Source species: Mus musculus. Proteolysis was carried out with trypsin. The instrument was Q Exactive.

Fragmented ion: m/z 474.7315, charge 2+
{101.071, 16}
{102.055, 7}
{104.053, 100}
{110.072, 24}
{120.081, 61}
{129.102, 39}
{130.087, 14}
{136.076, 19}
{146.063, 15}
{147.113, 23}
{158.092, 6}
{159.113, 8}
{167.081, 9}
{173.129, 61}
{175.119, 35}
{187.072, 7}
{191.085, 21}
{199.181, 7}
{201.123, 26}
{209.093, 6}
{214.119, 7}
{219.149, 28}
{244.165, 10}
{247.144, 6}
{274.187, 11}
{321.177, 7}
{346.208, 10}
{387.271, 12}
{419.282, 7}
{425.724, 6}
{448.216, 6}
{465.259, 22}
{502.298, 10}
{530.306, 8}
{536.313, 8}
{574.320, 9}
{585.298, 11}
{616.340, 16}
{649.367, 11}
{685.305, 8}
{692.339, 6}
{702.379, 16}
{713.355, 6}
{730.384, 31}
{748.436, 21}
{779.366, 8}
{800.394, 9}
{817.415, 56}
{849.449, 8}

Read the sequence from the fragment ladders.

From precursor m/z 474.7315 and charge 2+, the neutral mass comes to 947.448 Da.

The y series is read from the C-terminus and starts from water plus a proton (19.018):
y1 175.119: +156.101 = R
y2 274.187: +99.068 = V
y3 387.271: +113.084 = L/I
y4 502.298: +115.027 = D
y5 616.340: +114.042 = N
y6 730.384: +114.044 = N
y7 817.415: +87.031 = S
Mass difference, last y ion to MH+: 131.04 = M

The match is the peptide MSNNDLVR. Its calculated mass is 947.449 Da. Telling L from I takes more than these masses.

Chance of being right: 99%
Matched peaks:
immonium M: 104.053
y1-NH3: 158.092
y1: 175.119
a2: 191.085
y2: 274.187
y3: 387.271
y4: 502.298
y5: 616.340
y6-NH3: 713.355
y6: 730.384
y7-NH3: 800.394
y7: 817.415